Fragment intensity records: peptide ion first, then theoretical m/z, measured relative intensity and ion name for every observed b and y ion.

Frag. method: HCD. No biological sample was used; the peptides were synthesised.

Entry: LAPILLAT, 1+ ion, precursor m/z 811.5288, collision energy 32
185.1284	60	b2
282.1812	410	b3
304.1867	30	y3
395.2653	999	b4
417.2708	50	y4
508.3493	350	b5
627.4076	470	y6
698.4447	30	y7

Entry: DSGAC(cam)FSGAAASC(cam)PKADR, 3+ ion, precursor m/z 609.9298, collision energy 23
175.1190	20	y1
203.0663	70	b2
260.0877	130	b3
331.1248	230	b4
417.2003	20	y7++
452.7189	40	y8++
488.2375	60	y9++
491.1555	110	b5
523.7560	50	y10++
552.2667	320	y11++
586.3307	30	y5
595.7828	709	y12++
638.2239	70	b6
669.3170	809	y13++
725.2559	30	b7
746.3614	10	y6
749.3323	999	y14++
784.8508	140	y15++
813.3616	270	y16++
833.3934	20	y7
853.3145	10	b9
904.4305	30	y8
975.4677	20	y9
1190.5582	10	y12

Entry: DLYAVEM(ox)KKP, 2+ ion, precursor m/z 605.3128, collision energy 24
116.0706	509	y1
229.1183	370	b2
244.1656	130	y2
372.2605	30	y3
392.1816	390	b3
409.7257	90	y7++
463.2187	350	b4
491.2573	899	y8++
519.2960	90	y4
547.7812	999	b9++
562.2871	160	b5
648.3385	230	y5
691.3297	80	b6
747.4069	310	y6
818.4440	460	y7
838.3651	60	b7
966.4601	100	b8
981.5074	280	y8
1094.5551	360	b9

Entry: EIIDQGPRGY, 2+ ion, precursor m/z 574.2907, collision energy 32
182.0812	30	y1
239.1026	20	y2
243.1339	320	b2
339.1719	20	y6++
356.2180	10	b3
395.2037	20	y3
453.2274	60	y8++
471.2449	20	b4
492.2565	210	y4
549.2780	779	y5
677.3365	709	y6
792.3635	999	y7
905.4476	829	y8
1018.5316	20	y9

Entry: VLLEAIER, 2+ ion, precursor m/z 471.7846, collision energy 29
175.1190	50	y1
213.1598	380	b2
304.1616	20	y2
326.2438	30	b3
365.7083	30	y6++
417.2456	50	y3
422.2504	10	y7++
488.2827	290	y4
617.3253	430	y5
730.4094	999	y6
843.4935	140	y7

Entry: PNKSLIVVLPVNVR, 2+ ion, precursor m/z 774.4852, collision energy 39
175.1190	500	y1
212.1030	509	b2
274.1874	60	y2
340.1979	310	b3
388.2303	50	y3
427.2299	230	b4
487.2987	20	y4
540.3140	120	b5
584.3515	569	y5
653.3981	90	b6
697.4355	390	y6
752.4665	50	b7
796.5040	579	y7
895.5724	999	y8
1008.6564	709	y9
1121.7405	390	y10
1208.7725	509	y11
1336.8674	60	y12
1450.9104	30	y13

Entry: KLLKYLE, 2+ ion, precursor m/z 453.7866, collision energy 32
148.0604	999	y1
242.1863	827	b2
261.1445	517	y2
323.7180	34	b5++
355.2704	448	b3
380.2600	69	b6++
424.2078	241	y3
483.3653	207	b4
552.3028	689	y4
646.4286	276	b5
665.3868	965	y5
759.5127	138	b6
778.4709	620	y6

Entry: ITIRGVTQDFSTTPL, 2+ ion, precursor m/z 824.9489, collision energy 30
132.1019	30	y1
215.1390	40	b2
229.1547	999	y2
328.2231	110	b3
330.2024	80	y3
484.3242	20	b4
492.7773	150	b9++
566.3115	40	b10++
609.8275	30	b11++
640.4141	50	b6
741.4617	40	b7
759.4016	10	b14++
768.4069	20	y14++
869.5203	40	b8
984.5472	200	b9
1131.6157	80	b10
1218.6477	80	b11
1319.6954	40	b12
1321.6747	40	y12
1420.7430	210	b13

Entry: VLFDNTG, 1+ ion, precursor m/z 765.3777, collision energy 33
177.0870	120	y2
213.1598	999	b2
291.1299	110	y3
360.2282	80	b3
406.1569	30	y4
475.2551	150	b4
553.2253	70	y5
589.2980	50	b5
666.3093	20	y6
690.3457	40	b6